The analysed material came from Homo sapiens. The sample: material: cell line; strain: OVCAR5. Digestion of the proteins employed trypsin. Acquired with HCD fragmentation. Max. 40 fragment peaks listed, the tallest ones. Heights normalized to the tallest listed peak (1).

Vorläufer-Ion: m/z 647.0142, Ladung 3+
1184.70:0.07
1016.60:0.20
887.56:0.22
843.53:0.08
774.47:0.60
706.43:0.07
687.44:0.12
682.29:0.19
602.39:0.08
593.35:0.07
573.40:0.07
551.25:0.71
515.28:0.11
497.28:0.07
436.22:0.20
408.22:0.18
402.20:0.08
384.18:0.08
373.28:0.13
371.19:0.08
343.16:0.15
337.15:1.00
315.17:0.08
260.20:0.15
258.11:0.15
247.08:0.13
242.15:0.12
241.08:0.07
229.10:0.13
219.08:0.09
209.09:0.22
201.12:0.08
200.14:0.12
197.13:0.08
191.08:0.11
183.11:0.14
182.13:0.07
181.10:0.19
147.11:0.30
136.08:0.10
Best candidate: (-17.03)-QPQVDMLQEISNSLLIK
P(correct): 99%
Close rivals: n/a
Modified residues: cyclisation to pyroglutamate on the N-terminus
Elemental formula: C85H143N21O28S
Calculated monoisotopic mass: 1938.0132 Da
Error: +3.9 ppm
Matched intensity: 83%
Protein match: Nesprin-2 (SYNE2, Q8WXH0)
Organism: Homo sapiens
Peak assignments:
1184.70:0.07 [unknown]
1016.60:0.20 [y9]
887.56:0.22 [y8]
843.53:0.08 [unknown]
774.47:0.60 [y7]
706.43:0.07 [unknown]
687.44:0.12 [y6]
682.29:0.19 [b6]
602.39:0.08 [unknown]
593.35:0.07 [unknown]
573.40:0.07 [y5]
551.25:0.71 [b5]
515.28:0.11 [unknown]
497.28:0.07 [unknown]
436.22:0.20 [b4]
408.22:0.18 [a4]
402.20:0.08 [int. ISNS]
384.18:0.08 [unknown]
373.28:0.13 [y3]
371.19:0.08 [int. LQE]
343.16:0.15 [int. QVD]
337.15:1.00 [b3]
315.17:0.08 [int. ISN]
260.20:0.15 [y2]
258.11:0.15 [int. QE]
247.08:0.13 [int. DM]
242.15:0.12 [int. LQ]
241.08:0.07 [unknown]
229.10:0.13 [unknown]
219.08:0.09 [int. DM-CO]
209.09:0.22 [b2]
201.12:0.08 [int. IS]
200.14:0.12 [unknown]
197.13:0.08 [unknown]
191.08:0.11 [b2-H2O]
183.11:0.14 [int. IS-H2O]
182.13:0.07 [unknown]
181.10:0.19 [a2]
147.11:0.30 [y1]
136.08:0.10 [unknown]